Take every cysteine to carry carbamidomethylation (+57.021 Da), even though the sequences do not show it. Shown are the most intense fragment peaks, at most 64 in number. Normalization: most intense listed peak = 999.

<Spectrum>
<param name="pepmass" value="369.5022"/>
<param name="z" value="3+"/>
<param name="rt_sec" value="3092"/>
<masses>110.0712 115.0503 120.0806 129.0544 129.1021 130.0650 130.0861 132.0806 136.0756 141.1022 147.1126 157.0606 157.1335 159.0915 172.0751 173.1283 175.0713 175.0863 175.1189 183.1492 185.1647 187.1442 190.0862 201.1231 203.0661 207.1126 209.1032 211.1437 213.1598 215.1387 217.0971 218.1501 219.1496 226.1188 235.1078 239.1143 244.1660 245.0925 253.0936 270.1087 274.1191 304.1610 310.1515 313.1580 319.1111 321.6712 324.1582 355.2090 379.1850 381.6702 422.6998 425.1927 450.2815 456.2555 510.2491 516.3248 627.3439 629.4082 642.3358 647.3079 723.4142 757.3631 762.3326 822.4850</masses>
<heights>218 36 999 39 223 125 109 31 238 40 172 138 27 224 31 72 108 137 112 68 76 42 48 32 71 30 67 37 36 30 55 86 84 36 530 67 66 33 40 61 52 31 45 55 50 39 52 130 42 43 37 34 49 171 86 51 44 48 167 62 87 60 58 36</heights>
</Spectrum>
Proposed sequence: DFSDWTHAK, 99%
Molecular formula: C50H67N13O16
Theoretical neutral mass: 1105.4829 Da
Error: +1.7 ppm
Explained intensity: 60%
Backbone bonds with an ion: 7 of 8
Labelled peaks: immonium F = 120.08; a(2) = 235.11; immonium W = 159.09; y(1)-H2O = 129.10; immonium H = 110.07; y(1) = 147.11; y(4) = 456.26; y(5) = 642.34; y(3) = 355.21; y(1)-NH3 = 130.09; internal SD-CO = 175.07; y(2) = 218.15; internal SD = 203.07; internal HA = 209.10; internal TH = 239.11; y(6) = 757.36; y(5)-NH3^2 = 313.16; internal THA = 310.15; y(6)^2 = 379.19; y(5)^2 = 321.67; y(7)^2 = 422.70; internal WTH = 425.19; b(2)-H2O = 245.09; y(2)-NH3 = 201.12

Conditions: The protease here was trypsin. The peptide ions were fragmented by HCD; the mass spectrometer was Orbitrap Exploris 480.